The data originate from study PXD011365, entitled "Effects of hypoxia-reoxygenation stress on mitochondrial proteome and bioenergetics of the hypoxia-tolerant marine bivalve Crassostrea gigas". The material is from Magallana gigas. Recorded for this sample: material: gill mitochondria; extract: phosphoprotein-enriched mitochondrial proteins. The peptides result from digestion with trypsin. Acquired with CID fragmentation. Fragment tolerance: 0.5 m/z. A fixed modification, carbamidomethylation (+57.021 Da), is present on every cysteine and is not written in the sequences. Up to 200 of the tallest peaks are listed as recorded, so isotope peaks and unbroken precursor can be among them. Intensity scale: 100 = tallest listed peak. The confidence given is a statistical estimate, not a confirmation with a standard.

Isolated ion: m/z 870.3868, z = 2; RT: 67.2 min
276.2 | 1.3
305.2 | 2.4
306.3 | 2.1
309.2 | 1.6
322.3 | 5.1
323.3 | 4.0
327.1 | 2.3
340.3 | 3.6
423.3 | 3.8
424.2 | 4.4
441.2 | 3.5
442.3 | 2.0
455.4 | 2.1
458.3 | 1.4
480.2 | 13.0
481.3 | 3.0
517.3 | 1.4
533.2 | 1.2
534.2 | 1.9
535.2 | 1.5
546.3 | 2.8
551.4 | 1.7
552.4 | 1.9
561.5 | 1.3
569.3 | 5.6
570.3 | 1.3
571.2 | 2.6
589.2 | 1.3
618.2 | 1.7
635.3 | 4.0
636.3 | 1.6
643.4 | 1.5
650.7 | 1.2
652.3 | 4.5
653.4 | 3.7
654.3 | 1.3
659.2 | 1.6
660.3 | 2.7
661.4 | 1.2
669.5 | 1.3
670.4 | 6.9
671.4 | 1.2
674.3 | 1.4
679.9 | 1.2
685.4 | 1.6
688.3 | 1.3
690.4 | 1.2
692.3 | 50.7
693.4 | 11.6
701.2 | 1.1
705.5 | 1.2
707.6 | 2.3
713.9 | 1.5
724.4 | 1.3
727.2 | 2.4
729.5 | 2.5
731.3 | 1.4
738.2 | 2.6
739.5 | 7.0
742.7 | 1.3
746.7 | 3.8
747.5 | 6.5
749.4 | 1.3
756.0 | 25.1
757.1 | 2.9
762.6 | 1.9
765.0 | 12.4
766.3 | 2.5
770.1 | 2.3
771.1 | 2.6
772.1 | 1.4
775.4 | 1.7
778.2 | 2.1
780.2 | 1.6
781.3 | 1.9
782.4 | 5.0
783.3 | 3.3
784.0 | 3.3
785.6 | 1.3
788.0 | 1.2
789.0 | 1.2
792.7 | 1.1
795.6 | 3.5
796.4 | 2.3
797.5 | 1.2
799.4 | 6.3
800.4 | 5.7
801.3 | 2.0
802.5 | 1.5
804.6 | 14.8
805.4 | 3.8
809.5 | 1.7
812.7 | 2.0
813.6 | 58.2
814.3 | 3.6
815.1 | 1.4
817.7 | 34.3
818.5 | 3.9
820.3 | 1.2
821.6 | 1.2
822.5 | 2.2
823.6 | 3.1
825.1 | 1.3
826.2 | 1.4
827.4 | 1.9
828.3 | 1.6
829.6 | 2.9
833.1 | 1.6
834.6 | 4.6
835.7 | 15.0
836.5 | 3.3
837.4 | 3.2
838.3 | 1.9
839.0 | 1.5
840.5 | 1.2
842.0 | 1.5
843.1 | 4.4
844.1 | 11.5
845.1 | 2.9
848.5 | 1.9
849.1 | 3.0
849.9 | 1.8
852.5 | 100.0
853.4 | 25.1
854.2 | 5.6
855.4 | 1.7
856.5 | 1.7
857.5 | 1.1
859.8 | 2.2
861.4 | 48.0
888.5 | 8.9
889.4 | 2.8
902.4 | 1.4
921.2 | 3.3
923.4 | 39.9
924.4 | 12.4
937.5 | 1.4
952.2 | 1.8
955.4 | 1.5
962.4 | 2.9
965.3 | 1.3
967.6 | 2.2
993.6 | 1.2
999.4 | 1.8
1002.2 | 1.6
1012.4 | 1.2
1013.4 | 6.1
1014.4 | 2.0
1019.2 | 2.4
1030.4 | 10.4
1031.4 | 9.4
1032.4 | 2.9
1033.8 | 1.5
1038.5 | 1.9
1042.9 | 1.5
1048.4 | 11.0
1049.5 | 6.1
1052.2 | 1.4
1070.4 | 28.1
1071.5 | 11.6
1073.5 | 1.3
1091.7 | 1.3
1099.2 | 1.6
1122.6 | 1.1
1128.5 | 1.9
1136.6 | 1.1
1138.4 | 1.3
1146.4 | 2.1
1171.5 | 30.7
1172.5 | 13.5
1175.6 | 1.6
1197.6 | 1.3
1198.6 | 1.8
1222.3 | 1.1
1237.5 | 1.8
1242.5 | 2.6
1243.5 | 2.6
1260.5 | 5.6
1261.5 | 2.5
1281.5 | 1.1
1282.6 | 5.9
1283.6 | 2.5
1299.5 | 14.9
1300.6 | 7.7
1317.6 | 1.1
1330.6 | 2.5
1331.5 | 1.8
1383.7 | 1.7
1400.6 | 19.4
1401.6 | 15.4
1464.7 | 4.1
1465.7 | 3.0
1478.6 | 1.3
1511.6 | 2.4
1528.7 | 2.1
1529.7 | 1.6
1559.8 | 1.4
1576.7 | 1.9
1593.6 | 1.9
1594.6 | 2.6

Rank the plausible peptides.
NPQTQTFACPDGFEK (99%)

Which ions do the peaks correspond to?
852.5 y7; 813.6 y14^2; 692.3 y6; 861.4 prec-H2O^2; 923.4 y8; 1171.5 y10; 1070.4 y9; 756.0 y13-H2O^2; 853.4 y7 iso1; 1400.6 y12; 1401.6 y12 iso1; 1299.5 y11; 804.6 y14-H2O^2; 1172.5 y10 iso1; 480.2 y4; 765.0 y13^2; 924.4 y8 iso1; 1071.5 y9 iso1; 693.4 y6 iso1; 1048.4 b9; 1030.4 b9-H2O; 888.5 b8; 670.4 b6; 799.4 b7-H2O; 1049.5 b9 iso1; 569.3 b5; 1260.5 b11; 652.3 b6-H2O; 424.2 b4-NH3; 1464.7 b13; 441.2 b4; 481.3 y4 iso1; 1465.7 b13 iso1; 889.4 b8 iso1; 1242.5 b11-H2O; 1261.5 b11 iso1; 1511.6 y13-NH3; 1528.7 y13; 1529.7 y13 iso1; 570.3 b5 iso1; 671.4 b6 iso1